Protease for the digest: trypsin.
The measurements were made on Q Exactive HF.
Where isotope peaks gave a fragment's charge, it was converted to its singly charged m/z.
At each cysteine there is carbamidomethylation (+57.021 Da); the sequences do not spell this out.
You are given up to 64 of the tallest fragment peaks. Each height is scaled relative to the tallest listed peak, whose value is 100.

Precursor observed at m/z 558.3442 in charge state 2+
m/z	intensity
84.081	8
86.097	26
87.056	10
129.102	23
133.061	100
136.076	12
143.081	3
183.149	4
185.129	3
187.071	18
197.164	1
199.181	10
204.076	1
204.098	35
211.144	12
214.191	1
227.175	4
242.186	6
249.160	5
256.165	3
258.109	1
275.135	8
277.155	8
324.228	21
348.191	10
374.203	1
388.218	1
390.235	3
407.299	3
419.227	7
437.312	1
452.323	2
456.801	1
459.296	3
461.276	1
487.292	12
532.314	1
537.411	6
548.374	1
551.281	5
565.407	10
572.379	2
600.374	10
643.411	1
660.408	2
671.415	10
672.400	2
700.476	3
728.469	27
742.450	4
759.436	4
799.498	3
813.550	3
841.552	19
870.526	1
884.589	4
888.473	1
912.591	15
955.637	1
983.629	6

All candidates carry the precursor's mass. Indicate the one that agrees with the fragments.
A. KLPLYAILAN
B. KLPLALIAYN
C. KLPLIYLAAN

The answer is C.

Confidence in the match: near certain, 99%
Assignments:
immonium K-NH3	84.081
immonium L/I	86.097
immonium N	87.056
y1	133.061
immonium Y	136.076
int AA	143.081
int LP-CO	183.149
int LA	185.129
y2-NH3	187.071
int LI-CO	199.181
y2	204.098
int LP	211.144
a2	214.191
int LI	227.175
b2	242.186
int IY-CO	249.160
int LAA	256.165
y3-NH3	258.109
y3	275.135
int IY	277.155
int LPL	324.228
int YLA	348.191
y4	388.218
int LIY	390.235
int YLAA	419.227
int LPLI	437.312
b4	452.323
b8 2+	456.801
int IYLA	461.276
int PLIY	487.292
a5	537.411
y5	551.281
b5	565.407
int PLIYL	600.374
int PLIYLA	671.415
a6	700.476
b6	728.469
b7	841.552
b8	912.591
a9	955.637
b9	983.629